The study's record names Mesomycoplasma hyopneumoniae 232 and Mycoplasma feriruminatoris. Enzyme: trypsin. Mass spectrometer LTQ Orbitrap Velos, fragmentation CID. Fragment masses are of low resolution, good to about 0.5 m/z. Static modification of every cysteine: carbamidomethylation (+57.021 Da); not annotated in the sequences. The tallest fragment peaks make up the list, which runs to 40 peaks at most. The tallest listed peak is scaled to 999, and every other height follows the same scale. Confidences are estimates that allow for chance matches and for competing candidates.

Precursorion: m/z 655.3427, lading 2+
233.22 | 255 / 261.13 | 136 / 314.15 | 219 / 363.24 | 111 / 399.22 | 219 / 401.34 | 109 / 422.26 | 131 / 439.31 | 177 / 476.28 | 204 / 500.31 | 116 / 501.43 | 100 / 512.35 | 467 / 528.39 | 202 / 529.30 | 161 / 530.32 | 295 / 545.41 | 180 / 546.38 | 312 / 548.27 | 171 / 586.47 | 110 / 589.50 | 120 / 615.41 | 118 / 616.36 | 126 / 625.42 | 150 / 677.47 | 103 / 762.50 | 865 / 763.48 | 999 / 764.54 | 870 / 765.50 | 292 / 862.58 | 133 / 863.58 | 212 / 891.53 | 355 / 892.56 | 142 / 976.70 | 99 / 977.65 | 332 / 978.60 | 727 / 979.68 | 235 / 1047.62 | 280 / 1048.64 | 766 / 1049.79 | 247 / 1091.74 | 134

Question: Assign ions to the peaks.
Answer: 439.31 y3; 762.50 y6; 891.53 y7; 978.60 y8; 1091.74 y9; 546.38 y9(2+); 548.27 b5; 422.26 y3-17; 314.15 b3-18; 401.34 b4-18; 530.32 b5-18; 892.56 y7 13C; 979.68 y8 13C

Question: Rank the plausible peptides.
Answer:
#1 MSISEIPIYTR (confidence 99%)

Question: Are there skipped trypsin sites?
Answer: No, none.

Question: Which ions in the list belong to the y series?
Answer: y3, y6, y7, y8 and y9.